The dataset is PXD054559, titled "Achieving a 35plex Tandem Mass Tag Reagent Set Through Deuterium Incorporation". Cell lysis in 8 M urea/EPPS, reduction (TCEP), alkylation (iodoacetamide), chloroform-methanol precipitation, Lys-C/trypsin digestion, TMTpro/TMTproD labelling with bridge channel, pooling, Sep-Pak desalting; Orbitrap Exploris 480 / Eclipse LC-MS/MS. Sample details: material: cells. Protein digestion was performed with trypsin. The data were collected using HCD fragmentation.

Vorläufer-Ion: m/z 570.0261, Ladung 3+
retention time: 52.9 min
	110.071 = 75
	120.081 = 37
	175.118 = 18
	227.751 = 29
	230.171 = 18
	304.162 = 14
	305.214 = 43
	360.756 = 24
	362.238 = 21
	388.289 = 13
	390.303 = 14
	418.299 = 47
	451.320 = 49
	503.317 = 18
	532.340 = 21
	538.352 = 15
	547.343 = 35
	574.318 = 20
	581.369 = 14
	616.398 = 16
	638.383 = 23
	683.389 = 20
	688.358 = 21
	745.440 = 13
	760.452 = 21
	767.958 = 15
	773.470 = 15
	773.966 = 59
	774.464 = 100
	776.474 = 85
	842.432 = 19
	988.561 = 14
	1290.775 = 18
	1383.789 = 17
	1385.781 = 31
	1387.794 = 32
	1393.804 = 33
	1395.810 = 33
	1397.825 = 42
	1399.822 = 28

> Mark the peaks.
451.320 y1, 360.756 y3(2+), 581.369 y7(2+), 1290.775 y8, 418.299 b1, 547.343 b2, 760.452 b4, 988.561 b6, 390.303 a1, 305.214 tag ion

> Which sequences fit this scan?
[+304.2071]-IEVNVELRK[+304.2071], probability 98%

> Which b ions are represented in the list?
b1, b2, b4 and b6.